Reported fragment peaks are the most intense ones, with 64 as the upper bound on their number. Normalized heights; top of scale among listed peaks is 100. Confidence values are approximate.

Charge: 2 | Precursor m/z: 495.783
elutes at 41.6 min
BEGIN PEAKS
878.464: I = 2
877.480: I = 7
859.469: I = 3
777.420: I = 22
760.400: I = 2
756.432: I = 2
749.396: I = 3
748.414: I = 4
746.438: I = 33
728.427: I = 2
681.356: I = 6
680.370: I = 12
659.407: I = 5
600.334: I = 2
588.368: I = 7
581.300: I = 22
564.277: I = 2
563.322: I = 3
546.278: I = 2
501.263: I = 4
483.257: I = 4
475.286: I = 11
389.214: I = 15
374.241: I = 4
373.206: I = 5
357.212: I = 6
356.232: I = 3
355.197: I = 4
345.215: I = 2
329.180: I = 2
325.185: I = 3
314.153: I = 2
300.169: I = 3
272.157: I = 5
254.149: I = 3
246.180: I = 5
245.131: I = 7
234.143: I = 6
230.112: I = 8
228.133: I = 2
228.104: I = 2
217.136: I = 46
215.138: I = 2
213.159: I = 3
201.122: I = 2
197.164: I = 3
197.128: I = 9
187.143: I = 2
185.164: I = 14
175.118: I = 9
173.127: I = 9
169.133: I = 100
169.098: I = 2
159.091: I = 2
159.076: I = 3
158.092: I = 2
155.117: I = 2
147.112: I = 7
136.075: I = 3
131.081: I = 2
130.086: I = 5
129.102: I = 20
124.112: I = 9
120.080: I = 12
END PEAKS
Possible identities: {"LMSALTQVK": "secure, 99%"}
Calculated monoisotopic mass: 989.5580 Da; Intensity explained: 36%; Measured neutral mass: 989.551 Da
Peak labels:
a2: 217.136
y7: 746.438
y1-H2O: 129.102
y4: 475.286
y1: 147.112
b2: 245.131
y5: 588.368
y8: 877.480
y3-NH3: 357.212
y6: 659.407
int. SAL: 272.157
y2: 246.180
int. SALT: 373.206
y1-NH3: 130.086
y3: 374.241
int. SAL-H2O: 254.149
y8-H2O: 859.469
y7-H2O: 728.427
int. TQV: 329.180
b3-H2O: 314.153

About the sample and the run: The biological source of the sample is Mus musculus. Protease used: trypsin. Precursors were fragmented using HCD; instrument: Q Exactive HF.